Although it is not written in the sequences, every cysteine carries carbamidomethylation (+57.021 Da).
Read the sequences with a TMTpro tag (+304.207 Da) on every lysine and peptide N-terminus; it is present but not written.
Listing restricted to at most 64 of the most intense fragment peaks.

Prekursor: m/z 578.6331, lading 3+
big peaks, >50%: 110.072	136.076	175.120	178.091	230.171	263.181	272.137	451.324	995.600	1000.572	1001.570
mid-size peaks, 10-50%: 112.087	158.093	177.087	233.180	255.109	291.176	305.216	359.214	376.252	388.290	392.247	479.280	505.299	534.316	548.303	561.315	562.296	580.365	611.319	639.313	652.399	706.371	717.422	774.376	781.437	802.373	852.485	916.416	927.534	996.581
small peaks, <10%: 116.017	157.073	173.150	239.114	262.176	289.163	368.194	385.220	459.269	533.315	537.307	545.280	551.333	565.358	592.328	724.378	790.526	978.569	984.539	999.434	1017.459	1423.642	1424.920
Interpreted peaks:
110.07 H immonium
451.32 y1+
136.08 Y immonium
580.37 y2+
639.31 b3+
305.22 whole tag
916.42 b5+
802.37 b4+
717.42 y3+
611.32 a3+
479.28 b2+
774.38 a4+
392.25 b1+
359.21 y3++
1017.46 b6+
Possible identities: {"SSCYNTHEK": "99%"}
Modifications: only the fixed ones
Error: +4.3 ppm
From protein: Glutamate receptor ionotropic, NMDA 2B (Grin2b, Q01097)
Protein positions: 319-327
Organism: Mus musculus

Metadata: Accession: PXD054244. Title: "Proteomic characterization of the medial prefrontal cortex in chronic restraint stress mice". The sample was obtained from Mus musculus. Sample conditions: material: medial prefrontal cortex. Cleavage enzyme: trypsin. Instrument = Orbitrap Fusion Lumos.